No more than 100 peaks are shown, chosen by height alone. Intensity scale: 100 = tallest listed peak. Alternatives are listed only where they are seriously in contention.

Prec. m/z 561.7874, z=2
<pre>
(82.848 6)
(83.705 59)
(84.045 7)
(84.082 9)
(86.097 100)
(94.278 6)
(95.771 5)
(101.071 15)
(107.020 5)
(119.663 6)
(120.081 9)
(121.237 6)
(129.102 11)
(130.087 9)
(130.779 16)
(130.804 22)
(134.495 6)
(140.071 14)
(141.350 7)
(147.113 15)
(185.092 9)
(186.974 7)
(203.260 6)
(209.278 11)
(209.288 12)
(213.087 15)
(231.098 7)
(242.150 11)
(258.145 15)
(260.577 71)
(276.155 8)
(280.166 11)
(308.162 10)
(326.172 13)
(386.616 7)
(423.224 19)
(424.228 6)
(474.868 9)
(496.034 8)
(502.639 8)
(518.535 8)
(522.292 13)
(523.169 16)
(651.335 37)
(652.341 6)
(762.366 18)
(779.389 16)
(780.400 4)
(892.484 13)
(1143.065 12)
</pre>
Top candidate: ETLQEVFEK (prob. 99%)
Mods: none
Theoretical neutral mass: 1121.5605 Da
Precursor error: -0.2 ppm
Backbone bonds with an ion: 7 of 8
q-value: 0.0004
Source protein: Nucleolin (NCL, P19338)
Residues: 500-508
Observed mass: 1121.560 Da
Order taken from the database: E1-T2
Ions assigned:
imm(E-H2O) 84.045
imm(K-NH3) 84.082
imm(L/I) 86.097
imm(Q) 101.071
imm(F) 120.081
y1-H2O 129.102
y1-NH3 130.087
y1 147.113
b2-H2O 213.087
b2 231.098
internal LQ 242.150
y2-H2O 258.145
y2 276.155
y5 2+ 326.172
y3 423.224
y3 13C 424.228
y4 522.292
y5 651.335
y5 13C 652.341
y6-NH3 762.366
y6 779.389
y7 892.484

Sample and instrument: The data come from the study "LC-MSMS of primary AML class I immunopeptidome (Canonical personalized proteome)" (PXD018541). Taxon: Homo sapiens. The sample: material: leukemic blasts; clinical group: acute myeloid leukemia; extract: MHC class I peptides. The peptides were measured without protease digestion. Acquired on Q Exactive HF.